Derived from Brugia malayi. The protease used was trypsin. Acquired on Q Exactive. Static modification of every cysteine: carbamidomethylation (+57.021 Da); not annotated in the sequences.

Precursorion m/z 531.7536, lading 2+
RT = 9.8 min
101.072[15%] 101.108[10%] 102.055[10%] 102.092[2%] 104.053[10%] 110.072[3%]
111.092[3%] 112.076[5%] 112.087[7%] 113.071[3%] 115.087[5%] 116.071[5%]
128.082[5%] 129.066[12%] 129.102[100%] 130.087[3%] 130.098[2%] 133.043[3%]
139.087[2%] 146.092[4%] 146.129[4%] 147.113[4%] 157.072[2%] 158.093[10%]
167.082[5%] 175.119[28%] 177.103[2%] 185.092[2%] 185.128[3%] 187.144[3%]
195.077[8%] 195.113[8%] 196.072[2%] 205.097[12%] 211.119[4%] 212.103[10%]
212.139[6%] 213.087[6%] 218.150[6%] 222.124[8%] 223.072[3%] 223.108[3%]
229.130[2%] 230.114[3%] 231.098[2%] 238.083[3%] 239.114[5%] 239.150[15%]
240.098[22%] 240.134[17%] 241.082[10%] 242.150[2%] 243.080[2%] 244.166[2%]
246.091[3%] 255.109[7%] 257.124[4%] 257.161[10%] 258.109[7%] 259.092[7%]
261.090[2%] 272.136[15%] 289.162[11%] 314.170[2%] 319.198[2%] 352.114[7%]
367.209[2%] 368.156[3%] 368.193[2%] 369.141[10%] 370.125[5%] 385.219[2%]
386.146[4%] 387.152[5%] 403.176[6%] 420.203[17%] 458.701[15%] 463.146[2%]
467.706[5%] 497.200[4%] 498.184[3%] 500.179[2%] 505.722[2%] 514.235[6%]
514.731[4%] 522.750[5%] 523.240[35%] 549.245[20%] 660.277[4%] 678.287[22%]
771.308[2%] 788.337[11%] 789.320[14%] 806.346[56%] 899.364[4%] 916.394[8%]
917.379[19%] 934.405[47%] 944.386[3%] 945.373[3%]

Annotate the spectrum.
175.12 → y1 +R
289.16 → y2 +N
420.20 → y3 +M
549.25 → y4 +E
678.29 → y5 +E
806.35 → y6 +Q
934.41 → y7 +Q
467.71 → y7(2+)
257.16 → b2 +KQ
385.22 → b3 +Q
158.09 → y1-NH3
272.14 → y2-NH3
403.18 → y3-NH3
660.28 → y5-H2O
788.34 → y6-H2O
789.32 → y6-NH3
916.39 → y7-H2O
917.38 → y7-NH3
458.70 → y7-H2O(2+)
239.15 → b2-H2O
240.13 → b2-NH3
367.21 → b3-H2O
368.19 → b3-NH3
101.11 → a1
522.75 → precursor-H2O(2+)
523.24 → precursor-NH3(2+)
229.13 → internal QQ-CO
230.11 → internal QE-CO
231.10 → internal EE-CO
240.10 → internal QE-H2O
241.08 → internal EE-H2O
243.08 → internal EM-H2O
246.09 → internal MN
257.12 → internal QQ
258.11 → internal QE
259.09 → internal EE
261.09 → internal EM
369.14 → internal QEE-H2O
387.15 → internal QEE
101.07 → immonium Q
102.06 → immonium E
104.05 → immonium M
112.09 → immonium R-NH3

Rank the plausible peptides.
KQQEEMNR (99%)

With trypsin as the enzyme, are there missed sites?
Missed after K1; count 1.

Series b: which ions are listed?
b2 and b3.

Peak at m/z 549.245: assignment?
What appears at m/z 549.245 is y4, namely the last 4 residues (EMNR), charge 1+.

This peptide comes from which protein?
BMA-MYO-3 (Bma-myo-3, A0A1P6BIP7), residues 1011 to 1018.